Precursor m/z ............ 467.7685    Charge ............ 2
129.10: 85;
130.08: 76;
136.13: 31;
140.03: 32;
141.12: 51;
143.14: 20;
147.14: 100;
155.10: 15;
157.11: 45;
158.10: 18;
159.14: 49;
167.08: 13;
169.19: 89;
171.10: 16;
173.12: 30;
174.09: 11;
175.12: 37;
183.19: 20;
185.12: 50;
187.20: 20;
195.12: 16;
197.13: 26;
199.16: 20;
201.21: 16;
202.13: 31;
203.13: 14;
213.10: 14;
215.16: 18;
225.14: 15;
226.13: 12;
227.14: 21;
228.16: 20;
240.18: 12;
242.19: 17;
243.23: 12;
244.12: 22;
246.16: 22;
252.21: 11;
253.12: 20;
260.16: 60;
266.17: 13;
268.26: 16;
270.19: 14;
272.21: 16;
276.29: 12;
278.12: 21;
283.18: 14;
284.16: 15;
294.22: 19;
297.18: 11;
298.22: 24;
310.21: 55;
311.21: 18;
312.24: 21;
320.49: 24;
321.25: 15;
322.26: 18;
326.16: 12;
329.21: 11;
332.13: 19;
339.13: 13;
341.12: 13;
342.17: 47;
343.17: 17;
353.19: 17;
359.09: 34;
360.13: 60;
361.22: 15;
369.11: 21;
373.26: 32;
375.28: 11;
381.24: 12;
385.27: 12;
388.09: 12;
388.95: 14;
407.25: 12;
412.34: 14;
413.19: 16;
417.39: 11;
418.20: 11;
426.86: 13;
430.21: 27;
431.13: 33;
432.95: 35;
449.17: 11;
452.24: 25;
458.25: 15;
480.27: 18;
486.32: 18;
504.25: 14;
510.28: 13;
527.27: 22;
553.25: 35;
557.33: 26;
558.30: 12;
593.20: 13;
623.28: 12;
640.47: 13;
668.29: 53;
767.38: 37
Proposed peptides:
* ETM(+15.99)ALILK - secure, 99%
Elemental formula: C41H75N9O13S; Theoretical neutral mass: 933.5205 Da; Precursor mass error: +2.1 ppm; Share of listed intensity explained: 19%; Cleavages seen: 5 of 7; Precursor neutral mass: 933.522 Da
Peak assignments: 147.14 [y1+] | 129.10 [y1-H2O+] | 260.16 [y2+] | 360.13 [b3-H2O+] | 373.26 [y3+] | 557.33 [y5+] | 486.32 [y4+] | 242.19 [y2-H2O+] | 361.22 [b3-H2O+ iso1] | 213.10 [b2-H2O+] | 558.30 [y5+ iso1] | 449.17 [b4+]

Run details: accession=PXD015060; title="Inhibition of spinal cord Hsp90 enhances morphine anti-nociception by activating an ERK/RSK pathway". The analysed material came from Mus musculus. Acquired on Orbitrap Fusion Lumos. MS2 resolution: low (0.5 m/z tolerance).